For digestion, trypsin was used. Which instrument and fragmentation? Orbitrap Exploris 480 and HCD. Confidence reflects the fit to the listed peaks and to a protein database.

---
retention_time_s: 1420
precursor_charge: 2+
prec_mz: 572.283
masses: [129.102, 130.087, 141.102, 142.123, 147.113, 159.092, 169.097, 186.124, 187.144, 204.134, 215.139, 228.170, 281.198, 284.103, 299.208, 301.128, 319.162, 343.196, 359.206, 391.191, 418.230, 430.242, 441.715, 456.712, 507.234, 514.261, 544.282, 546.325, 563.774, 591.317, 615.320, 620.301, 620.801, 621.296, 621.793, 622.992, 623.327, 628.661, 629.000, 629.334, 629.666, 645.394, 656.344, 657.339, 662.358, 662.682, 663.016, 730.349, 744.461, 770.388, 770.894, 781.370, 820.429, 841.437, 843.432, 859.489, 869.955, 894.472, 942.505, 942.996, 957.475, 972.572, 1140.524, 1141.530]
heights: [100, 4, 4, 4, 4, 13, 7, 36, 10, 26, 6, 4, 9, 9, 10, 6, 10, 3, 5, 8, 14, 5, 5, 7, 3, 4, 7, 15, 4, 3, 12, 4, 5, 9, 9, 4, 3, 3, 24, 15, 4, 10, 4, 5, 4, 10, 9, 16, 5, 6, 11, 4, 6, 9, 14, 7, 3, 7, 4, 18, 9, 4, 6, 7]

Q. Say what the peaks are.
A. imm. W at 159.092; b2-NH3 at 284.103; b2 at 301.128; y3 at 359.206; y4 at 430.242; y5 at 544.282; precursor-NH3++ at 563.774; y6 at 615.320; y7 at 730.349; y8 at 843.432; y9 at 957.475

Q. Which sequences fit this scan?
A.
#1 WNLDANAPSR [99%]